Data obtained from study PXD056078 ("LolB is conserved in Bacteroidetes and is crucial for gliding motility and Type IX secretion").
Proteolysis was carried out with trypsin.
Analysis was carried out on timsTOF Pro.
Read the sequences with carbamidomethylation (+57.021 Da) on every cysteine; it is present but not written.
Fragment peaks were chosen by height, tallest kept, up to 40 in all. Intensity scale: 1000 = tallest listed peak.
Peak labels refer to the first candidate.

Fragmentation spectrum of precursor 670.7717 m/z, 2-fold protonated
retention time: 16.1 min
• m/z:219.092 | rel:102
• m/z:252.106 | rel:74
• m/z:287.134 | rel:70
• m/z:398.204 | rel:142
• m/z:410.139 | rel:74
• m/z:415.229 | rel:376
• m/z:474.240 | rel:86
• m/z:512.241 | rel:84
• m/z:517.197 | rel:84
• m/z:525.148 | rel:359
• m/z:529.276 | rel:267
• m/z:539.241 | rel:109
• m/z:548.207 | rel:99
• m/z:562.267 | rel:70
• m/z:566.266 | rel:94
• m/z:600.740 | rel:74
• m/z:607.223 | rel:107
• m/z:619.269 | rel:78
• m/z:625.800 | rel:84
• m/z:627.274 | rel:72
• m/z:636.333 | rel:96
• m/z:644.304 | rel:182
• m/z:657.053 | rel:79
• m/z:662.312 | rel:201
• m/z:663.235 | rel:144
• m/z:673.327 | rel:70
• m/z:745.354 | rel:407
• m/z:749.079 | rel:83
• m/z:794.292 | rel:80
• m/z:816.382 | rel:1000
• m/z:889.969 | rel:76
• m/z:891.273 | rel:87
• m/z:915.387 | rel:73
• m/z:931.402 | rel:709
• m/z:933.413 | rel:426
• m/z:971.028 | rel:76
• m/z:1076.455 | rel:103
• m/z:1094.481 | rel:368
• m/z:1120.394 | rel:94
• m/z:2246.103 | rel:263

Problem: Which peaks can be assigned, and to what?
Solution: 816.382 -> y8; 931.402 -> y9; 745.354 -> y7; 415.229 -> y4; 1094.481 -> y10; 529.276 -> y5; 644.304 -> y6; 398.204 -> y4-NH3; 1076.455 -> y10-H2O; 1120.394 -> b10-NH3; 512.241 -> y5-NH3; 410.139 -> b3; 627.274 -> y6-NH3

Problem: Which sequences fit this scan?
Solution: DMYDATDNPNGK, 99%

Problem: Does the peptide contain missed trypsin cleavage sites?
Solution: None were missed.